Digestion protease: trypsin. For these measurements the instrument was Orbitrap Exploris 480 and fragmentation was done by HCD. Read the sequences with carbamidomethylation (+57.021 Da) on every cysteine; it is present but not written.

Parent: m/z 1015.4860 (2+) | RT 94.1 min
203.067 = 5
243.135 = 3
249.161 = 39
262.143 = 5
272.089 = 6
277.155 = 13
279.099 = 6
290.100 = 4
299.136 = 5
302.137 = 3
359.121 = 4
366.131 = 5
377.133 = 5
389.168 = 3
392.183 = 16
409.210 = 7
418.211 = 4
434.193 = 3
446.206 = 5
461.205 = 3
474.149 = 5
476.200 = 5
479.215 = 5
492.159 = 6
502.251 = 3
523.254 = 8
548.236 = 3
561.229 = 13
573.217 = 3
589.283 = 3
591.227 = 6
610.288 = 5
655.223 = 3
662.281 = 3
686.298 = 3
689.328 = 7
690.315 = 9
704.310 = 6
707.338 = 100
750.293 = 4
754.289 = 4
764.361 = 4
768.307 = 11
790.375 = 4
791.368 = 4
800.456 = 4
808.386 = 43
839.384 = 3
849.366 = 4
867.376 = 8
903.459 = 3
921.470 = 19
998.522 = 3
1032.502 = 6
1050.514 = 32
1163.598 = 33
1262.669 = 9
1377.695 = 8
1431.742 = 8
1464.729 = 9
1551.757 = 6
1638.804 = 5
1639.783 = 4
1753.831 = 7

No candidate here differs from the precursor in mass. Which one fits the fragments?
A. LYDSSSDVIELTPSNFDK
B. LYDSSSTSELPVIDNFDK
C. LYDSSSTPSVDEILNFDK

A fits best.

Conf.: near certain, 99%
Peak labels:
ion	m/z
y6	707.338
y7	808.386
a2	249.161
y10	1163.598
y9	1050.514
y8	921.470
b3	392.183
internal PSNFD	561.229
b2	277.155
b7	768.307
y6-NH3	690.315
y13	1464.729
y11	1262.669
y12	1377.695
y4	523.254
b8	867.376
y16	1753.831
y6-H2O	689.328
y3	409.210
internal DSS-H2O	272.089
y9-H2O	1032.502
y14	1551.757
internal YD	279.099
internal YDS	366.131
internal DS	203.067
y5	610.288
y2	262.143
internal DSSS	377.133
internal PSN	299.136
y15	1638.804
b4	479.215
internal PSNF	446.206
y7-H2O	790.375
b8-H2O	849.366
internal DSS	290.100
y7-NH3	791.368
b7-H2O	750.293
internal SSDV	389.168
internal IE	243.135
b4-H2O	461.205
internal SDV	302.137
y8-H2O	903.459
a8	839.384
b5-H2O	548.236